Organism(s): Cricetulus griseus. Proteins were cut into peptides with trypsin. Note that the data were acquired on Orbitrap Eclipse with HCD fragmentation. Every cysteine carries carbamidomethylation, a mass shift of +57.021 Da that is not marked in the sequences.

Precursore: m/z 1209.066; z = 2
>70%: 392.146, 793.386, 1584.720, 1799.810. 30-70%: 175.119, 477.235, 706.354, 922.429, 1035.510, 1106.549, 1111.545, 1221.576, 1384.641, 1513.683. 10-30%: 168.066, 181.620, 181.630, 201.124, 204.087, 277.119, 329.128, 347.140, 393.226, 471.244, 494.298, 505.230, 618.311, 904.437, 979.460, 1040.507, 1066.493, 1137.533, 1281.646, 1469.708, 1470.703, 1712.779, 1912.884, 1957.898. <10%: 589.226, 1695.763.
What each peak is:
* 175.119 = y1
* 201.124 = internal LS
* 277.119 = b2
* 392.146 = b3
* 393.226 = y3
* 471.244 = internal EDIL
* 477.235 = a4
* 505.230 = b4
* 618.311 = b5
* 706.354 = y6
* 793.386 = y7
* 904.437 = b8
* 922.429 = y8
* 1035.510 = y9
* 1106.549 = y10
* 1221.576 = y11
* 1384.641 = y12
* 1513.683 = y13
* 1584.720 = y14
* 1695.763 = y15-NH3
* 1712.779 = y15
* 1799.810 = y16
* 1912.884 = y17
Candidates:
#1 FEDILSQAEYDALESPSEAFR | 99%
Theoretical neutral mass: 2416.1071 Da; Bond coverage: 16 of 20; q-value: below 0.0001; Stretches of unproven order: F1-E2, P16-E18, A19-F20